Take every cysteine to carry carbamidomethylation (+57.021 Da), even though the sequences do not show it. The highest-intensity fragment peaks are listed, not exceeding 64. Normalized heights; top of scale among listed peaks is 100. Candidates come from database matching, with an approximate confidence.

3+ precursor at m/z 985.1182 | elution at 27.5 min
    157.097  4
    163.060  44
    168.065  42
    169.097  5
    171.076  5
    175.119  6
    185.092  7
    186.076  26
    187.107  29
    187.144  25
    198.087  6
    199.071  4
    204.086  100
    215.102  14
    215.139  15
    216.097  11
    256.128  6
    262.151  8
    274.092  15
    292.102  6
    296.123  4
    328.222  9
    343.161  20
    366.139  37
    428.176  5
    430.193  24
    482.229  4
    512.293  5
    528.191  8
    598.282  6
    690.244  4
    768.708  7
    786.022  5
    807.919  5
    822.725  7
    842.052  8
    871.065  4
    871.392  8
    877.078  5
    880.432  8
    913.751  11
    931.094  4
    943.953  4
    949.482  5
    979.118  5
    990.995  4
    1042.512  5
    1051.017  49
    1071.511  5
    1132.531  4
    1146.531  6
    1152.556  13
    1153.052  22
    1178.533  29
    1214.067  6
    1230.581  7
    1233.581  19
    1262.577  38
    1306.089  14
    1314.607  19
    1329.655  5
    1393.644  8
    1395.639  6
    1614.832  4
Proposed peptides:
1) DVQSPAPSENPDVSHPEEESNIIM[Oxidation]STK, 0.90
PTMs: oxidation on M24 | Monoisotopic mass: 2952.3295 Da | Mass error: +1.1 ppm | Share of listed intensity explained: 28% | Bonds covered: 6 of 26 | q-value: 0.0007
Fragment annotation:
y_4: 482.229
y_12: 1393.644
y_21^2+: 1178.533
y_23^2+: 1262.577
y_24^2+: 1306.089
y_24^3+: 871.065
y_25^3+: 913.751
b_2: 215.102
b_3: 343.161
b_4: 430.193
b_6: 598.282
y_12-64: 1329.655
y_21-64^2+: 1146.531
y_23-64^2+: 1230.581
a_2: 187.107
precursor-18^3+: 979.118
int(SPA): 256.128
int(PSEN): 428.176
y_24^3+ isotope: 871.392

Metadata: The digesting enzyme was trypsin. Fragmentation technique: HCD.